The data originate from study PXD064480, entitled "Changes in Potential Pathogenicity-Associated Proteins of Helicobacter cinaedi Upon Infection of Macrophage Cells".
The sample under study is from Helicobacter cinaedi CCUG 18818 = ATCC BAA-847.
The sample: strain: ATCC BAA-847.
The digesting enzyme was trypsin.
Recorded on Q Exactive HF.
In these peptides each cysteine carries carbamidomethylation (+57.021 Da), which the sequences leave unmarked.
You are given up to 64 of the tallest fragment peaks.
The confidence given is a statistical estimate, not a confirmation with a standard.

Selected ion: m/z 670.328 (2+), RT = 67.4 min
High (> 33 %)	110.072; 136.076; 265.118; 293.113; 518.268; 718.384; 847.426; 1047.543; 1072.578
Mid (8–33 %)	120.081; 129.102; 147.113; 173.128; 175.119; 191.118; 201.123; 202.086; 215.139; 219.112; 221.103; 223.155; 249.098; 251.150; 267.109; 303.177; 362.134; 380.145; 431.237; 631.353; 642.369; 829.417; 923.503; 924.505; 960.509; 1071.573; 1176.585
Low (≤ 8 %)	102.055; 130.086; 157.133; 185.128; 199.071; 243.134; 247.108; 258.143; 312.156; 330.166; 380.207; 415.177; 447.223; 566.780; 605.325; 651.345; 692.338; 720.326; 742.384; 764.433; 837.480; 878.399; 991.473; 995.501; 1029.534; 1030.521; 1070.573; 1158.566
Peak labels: 175.119: y1 +R, 303.177: y3 +GA, 431.237: y4 +Q, 518.268: y5 +S, 631.353: y6 +L, 718.384: y7 +S, 847.426: y8 +E, 960.509: y9 +L, 1047.543: y10 +S, 1176.585: y11 +E, 293.113: b2 +YE, 380.145: b3 +S, 829.417: y8-H2O, 1029.534: y10-H2O, 1030.521: y10-NH3, 1158.566: y11-H2O, 362.134: b3-H2O, 265.118: a2, 173.128: internal SL-CO, 201.123: internal SL, 215.139: internal LE-CO, 243.134: internal LE, 312.156: internal ESL-H2O, 330.166: internal ESL, 102.055: imm. E, 136.076: imm. Y
Best candidate: YESLESLSQGAR (0.99)
PTMs: none
Molecular formula: C56H90N16O22
Intensity explained: 63%
Backbone bonds with an ion: 10 of 11
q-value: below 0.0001
Organism: Helicobacter cinaedi
Order taken from the database: G10-A11